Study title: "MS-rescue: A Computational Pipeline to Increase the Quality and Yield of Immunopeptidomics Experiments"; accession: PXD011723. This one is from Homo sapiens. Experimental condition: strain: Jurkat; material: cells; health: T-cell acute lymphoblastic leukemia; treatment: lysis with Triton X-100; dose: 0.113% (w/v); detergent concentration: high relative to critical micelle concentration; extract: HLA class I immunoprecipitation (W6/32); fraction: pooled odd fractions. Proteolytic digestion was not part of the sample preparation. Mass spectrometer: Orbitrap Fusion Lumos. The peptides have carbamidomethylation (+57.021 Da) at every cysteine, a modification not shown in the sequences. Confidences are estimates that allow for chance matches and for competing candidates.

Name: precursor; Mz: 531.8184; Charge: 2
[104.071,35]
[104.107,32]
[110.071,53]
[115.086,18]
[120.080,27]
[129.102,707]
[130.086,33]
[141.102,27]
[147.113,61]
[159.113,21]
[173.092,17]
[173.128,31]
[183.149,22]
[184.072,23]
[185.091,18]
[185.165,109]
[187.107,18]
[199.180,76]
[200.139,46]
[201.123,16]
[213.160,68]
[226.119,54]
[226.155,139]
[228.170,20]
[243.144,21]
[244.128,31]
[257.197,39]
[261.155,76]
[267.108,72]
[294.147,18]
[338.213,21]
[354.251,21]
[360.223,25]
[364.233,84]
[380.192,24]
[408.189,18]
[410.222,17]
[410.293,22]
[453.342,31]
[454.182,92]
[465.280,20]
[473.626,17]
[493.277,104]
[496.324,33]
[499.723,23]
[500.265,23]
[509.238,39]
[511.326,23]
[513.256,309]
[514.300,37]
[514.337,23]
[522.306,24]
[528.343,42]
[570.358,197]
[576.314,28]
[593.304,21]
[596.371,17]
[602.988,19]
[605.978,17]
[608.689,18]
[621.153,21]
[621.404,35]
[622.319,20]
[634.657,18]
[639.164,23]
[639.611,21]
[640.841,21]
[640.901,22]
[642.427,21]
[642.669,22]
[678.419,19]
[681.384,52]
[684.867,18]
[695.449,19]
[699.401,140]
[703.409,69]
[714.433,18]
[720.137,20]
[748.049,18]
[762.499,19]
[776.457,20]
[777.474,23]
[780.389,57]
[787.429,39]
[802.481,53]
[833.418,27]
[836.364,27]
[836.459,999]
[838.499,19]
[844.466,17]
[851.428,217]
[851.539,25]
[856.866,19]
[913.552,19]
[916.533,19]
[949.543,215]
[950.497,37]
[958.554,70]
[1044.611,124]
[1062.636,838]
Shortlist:
1. LLHEPIVNK, probability 99%
Modified residues: none | Chemical formula: C49H83N13O13 | From protein: Pescadillo homolog (PES1, O00541) | Precursor neutral mass: 1061.622 Da | Order not fixed by the main ion series: P5-I6
Matched peaks:
- 147.11: y1
- 261.16: y2
- 360.22: y3
- 570.36: y5
- 699.40: y6
- 836.46: y7
- 949.54: y8
- 364.23: b3
- 493.28: b4
- 703.41: b6
- 802.48: b7
- 129.10: y1-H2O
- 130.09: y1-NH3
- 243.14: y2-H2O
- 244.13: y2-NH3
- 410.22: y7-NH3^2
- 199.18: a2
- 465.28: a4
- 380.19: int. LHE
- 110.07: imm H